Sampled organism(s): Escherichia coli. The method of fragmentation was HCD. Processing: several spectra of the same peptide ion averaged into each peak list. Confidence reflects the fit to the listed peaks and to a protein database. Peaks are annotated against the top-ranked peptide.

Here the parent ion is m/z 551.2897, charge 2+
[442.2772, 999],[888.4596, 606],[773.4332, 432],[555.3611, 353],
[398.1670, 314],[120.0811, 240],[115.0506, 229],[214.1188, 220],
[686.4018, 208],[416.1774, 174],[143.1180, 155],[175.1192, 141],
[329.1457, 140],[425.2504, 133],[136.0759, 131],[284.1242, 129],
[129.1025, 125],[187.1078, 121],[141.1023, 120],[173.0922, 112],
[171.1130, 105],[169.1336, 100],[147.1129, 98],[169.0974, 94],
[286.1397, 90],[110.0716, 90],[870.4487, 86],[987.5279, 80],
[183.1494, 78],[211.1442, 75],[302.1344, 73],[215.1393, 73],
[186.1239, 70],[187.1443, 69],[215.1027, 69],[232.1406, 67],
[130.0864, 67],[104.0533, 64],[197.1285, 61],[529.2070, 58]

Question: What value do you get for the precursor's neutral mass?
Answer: Result 1100.565 Da; calc: (m/z − 1.00728) × 2.

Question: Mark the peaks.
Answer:
m/z 175.12: y1 +R
m/z 232.14: y2 +G
m/z 442.28: y4 +PI
m/z 555.36: y5 +I
m/z 686.40: y6 +M
m/z 773.43: y7 +S
m/z 888.46: y8 +D
m/z 987.53: y9 +V
m/z 115.05: b1 +[+43.0058]-A
m/z 214.12: b2 +V
m/z 329.15: b3 +D
m/z 416.18: b4 +S
m/z 425.25: y4-NH3
m/z 398.17: b4-H2O
m/z 529.21: b5-H2O
m/z 186.12: a2
m/z 143.12: int IG-CO
m/z 171.11: int IG
m/z 183.15: int IP-CO
m/z 187.11: int VD-CO
m/z 211.14: int IP
m/z 215.10: int VD
m/z 284.12: int VDS-H2O
m/z 302.13: int VDS
m/z 104.05: imm(M)

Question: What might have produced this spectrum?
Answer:
  [+43.0058]-AVDSMIPIGR, 0.99

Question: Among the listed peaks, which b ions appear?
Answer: b1, b2, b3 and b4.

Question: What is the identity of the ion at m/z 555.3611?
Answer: The peak at m/z 555.3611 comes from y5, that is, the last 5 residues (IPIGR), charge 1+.